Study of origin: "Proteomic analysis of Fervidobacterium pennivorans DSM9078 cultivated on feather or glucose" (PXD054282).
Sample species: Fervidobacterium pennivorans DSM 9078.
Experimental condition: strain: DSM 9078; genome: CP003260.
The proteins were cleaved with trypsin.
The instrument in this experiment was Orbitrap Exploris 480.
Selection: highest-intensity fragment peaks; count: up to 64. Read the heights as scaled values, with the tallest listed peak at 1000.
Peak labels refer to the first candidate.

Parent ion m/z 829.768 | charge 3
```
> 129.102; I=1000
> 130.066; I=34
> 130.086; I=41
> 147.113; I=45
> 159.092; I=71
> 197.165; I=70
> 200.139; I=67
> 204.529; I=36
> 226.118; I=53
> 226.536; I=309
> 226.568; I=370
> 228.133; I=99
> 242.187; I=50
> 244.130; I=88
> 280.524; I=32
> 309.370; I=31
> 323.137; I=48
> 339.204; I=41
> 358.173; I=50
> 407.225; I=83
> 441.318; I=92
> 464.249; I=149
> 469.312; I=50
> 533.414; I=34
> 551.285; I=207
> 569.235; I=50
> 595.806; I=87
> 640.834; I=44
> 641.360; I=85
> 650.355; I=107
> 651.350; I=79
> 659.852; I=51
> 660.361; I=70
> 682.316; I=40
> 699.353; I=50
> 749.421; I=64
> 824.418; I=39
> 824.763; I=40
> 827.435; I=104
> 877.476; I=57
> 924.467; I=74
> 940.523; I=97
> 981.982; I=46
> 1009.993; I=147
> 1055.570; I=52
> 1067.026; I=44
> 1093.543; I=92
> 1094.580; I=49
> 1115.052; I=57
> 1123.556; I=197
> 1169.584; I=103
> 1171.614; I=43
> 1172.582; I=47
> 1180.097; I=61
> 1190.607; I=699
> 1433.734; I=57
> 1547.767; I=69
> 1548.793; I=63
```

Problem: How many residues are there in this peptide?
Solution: Residues: 22.

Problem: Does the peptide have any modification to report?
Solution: Modifications to report: none.

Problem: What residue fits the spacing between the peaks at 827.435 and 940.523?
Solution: Gap: 113.088 | Match: leucine or isoleucine (L/I) | Residue mass: 113.084

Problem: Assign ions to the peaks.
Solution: 147.113 -> y1, 407.225 -> y3, 464.249 -> y4, 551.285 -> y5, 650.355 -> y6, 749.421 -> y7, 877.476 -> y8, 1093.543 -> y10, 1190.607 -> y11, 595.806 -> y11++, 659.852 -> y12++, 1433.734 -> y13, 1547.767 -> y14, 1009.993 -> y18++, 1123.556 -> y20++, 1180.097 -> y21++, 242.187 -> b2, 469.312 -> b4, 641.360 -> b6, 827.435 -> b7, 940.523 -> b8, 1169.584 -> b10, 129.102 -> y1-H2O, 130.086 -> y1-NH3, 1172.582 -> y11-H2O, 1115.052 -> y20-NH3++, 339.204 -> b3-NH3, 640.834 -> b11-NH3++, 441.318 -> a4, 200.139 -> internal IN-CO, 228.133 -> internal IN, 244.130 -> internal DK, 358.173 -> internal NDK, 159.092 -> imm W

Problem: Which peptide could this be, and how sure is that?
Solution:
1. KINIGDWINDKPSEQVVSGPYK | 99%

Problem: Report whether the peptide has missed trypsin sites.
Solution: Cleavage was missed after K1, for a total of 1.

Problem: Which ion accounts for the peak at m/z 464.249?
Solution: The ion y4 gives the peak at m/z 464.249; it corresponds to the last 4 residues (GPYK), charge 1+.